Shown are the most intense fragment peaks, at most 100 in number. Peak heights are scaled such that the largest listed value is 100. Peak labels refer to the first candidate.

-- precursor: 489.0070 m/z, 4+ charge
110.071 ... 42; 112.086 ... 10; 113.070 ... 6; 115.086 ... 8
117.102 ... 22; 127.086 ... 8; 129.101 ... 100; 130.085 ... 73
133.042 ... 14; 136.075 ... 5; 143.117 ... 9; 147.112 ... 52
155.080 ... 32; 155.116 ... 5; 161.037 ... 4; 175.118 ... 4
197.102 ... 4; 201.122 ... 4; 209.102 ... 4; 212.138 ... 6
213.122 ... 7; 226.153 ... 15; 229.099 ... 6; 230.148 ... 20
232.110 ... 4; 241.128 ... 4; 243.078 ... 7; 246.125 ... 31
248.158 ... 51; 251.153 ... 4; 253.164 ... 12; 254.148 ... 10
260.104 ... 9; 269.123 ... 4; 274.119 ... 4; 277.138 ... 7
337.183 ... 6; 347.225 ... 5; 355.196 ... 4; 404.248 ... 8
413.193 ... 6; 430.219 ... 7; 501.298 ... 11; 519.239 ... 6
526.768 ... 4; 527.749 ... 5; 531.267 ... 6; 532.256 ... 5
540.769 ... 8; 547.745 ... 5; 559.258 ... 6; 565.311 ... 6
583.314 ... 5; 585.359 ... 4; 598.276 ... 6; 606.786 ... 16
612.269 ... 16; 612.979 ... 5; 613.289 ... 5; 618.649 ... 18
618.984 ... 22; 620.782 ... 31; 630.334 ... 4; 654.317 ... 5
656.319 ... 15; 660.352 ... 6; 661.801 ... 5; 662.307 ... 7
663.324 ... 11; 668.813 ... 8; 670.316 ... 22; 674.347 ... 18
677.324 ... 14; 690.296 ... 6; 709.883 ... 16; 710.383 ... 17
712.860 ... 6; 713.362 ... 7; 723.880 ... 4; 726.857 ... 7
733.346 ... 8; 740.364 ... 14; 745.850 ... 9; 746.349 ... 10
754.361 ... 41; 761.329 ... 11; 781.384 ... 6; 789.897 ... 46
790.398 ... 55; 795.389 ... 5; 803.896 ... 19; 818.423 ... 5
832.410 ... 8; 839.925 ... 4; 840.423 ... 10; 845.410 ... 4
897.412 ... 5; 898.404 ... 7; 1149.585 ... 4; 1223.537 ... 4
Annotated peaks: y1 147.11, y2 248.16, y3 347.23, y4 404.25, y5 501.30, y5 2+ 251.15, y13 2+ 712.86, y15 3+ 565.31, y16 3+ 618.65, b2 260.10, b11 2+ 670.32, b12 2+ 726.86, b14 2+ 803.90, y1-H2O 129.10, y1-NH3 130.09, y2-H2O 230.15, b11-NH3 2+ 661.80, b14-NH3 2+ 795.39, a2 232.11, internal-PGV 254.15, internal-PGVT 355.20, internal-C[+57.0215]LR 430.22, internal-C[+57.0215]LRE 559.26, imm(H) 110.07, imm(R-NH3) 112.09, imm(C(cam)) 133.04, y16 3+ iso1 618.98, b11-NH3 2+ iso1 662.31, y13 2+ iso1 713.36
Proposed sequence: VC[+57.0215]LREMAHRGELPGVTK (prob. 99%)
Bonds covered: 9 of 16; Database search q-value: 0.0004; Source protein: Small ribosomal subunit protein uS14B (rpsZ, P66417)

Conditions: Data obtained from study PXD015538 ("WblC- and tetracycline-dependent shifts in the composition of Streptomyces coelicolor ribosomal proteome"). Species: Streptomyces coelicolor A3(2). Sample conditions: strain: A3(2); material: 70S ribosome fraction; genotype: wblC deletion mutant; treatment: tetracycline; dose: 0.25 µg/ml; time: 2 h. The protease used was trypsin. Acquisition: HCD on Q Exactive.